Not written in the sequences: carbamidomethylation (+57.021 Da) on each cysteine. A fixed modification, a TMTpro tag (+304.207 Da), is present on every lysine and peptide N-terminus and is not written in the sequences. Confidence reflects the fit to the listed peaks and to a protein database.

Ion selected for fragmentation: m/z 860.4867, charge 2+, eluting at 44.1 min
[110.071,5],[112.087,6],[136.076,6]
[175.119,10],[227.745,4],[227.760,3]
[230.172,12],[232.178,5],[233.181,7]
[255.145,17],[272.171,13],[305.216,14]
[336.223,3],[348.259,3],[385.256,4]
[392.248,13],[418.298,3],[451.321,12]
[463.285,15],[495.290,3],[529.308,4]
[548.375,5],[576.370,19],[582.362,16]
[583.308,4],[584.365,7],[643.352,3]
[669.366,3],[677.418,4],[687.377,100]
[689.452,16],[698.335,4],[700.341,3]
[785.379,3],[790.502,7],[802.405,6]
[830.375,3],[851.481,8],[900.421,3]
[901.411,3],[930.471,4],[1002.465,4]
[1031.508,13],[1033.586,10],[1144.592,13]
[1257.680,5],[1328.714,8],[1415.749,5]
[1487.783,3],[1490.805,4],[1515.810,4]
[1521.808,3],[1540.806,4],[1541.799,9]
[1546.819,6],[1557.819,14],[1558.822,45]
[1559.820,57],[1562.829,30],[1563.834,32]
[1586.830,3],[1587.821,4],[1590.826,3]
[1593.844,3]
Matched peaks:
175.119  y1 +R
272.171  y2 +P
385.256  y3 +L
529.308  y5 +GS
687.377  y7 +GT
802.405  y8 +N[+0.9840]
930.471  y9 +Q
1031.508  y10 +T
1144.592  y11 +L
1257.680  y12 +L
1328.714  y13 +A
392.248  b1 +S
463.285  b2 +A
576.370  b3 +L
689.452  b4 +L
790.502  b5 +T
1033.586  b7 +QN[+0.9840]
255.145  y2-17
669.366  y7-18
785.379  y8-17
548.375  a3
851.481  parent-18^2
112.087  immonium R-17
305.216  intact tag
Leading candidate: SALLTQN[+0.9840]GTGSLPR (prob. 99%)
Molecular formula: C67[13C]7H127N19[15N]2O25 | Error: +5.9 ppm | Share of listed intensity explained: 48% | Cleavages seen: 11 of 13 | Species: Homo sapiens

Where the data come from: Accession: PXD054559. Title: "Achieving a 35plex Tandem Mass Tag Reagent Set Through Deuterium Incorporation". The sample was obtained from Homo sapiens. The sample: material: cells. Protease: trypsin. The spectra were recorded with HCD fragmentation.